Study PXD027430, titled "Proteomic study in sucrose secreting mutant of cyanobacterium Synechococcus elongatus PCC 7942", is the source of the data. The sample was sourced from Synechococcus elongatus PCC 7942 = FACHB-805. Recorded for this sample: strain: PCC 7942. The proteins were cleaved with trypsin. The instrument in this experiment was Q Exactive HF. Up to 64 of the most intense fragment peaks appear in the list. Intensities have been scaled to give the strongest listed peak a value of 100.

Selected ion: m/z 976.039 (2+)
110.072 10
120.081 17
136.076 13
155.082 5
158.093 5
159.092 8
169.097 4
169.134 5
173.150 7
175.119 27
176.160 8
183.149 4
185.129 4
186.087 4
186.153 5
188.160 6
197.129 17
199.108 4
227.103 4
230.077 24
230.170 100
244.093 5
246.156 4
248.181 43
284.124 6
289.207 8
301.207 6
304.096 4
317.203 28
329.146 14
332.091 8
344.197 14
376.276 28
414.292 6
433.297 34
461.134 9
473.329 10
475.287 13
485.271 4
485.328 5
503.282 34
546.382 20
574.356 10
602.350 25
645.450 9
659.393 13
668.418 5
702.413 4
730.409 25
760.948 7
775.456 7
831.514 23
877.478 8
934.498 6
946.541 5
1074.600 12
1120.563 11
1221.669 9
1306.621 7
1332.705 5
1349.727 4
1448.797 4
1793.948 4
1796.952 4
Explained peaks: y1 = 376.276, y2 = 433.297, y3 = 546.382, y4 = 645.450, y6 = 831.514, y7 = 946.541, y9 = 1074.600, y10 = 1221.669, y11 = 1349.727, y12 = 1448.797, b1 = 317.203, b2 = 503.282, b3 = 602.350, b4 = 730.409, b5 = 877.478, b6 = 934.498, b8 = 1120.563, b10 = 1306.621, y11-17 = 1332.705, b2-18 = 485.271, a1 = 289.207, a2 = 475.287, a3 = 574.356, a4 = 702.413, int GAD = 244.093, immonium F = 120.081, immonium W = 159.092, tag ion = 230.170
Peptide call: [+229.1629]-SWVQFGADGEVLGK[+229.1629]
Chance of being right: 99%
Other contenders: n/a
Calculated monoisotopic mass: 1950.0617 Da; Protein's organism: Synechococcus sp.; Measured neutral mass: 1950.063 Da; Order not shown by the fragments: G9-E10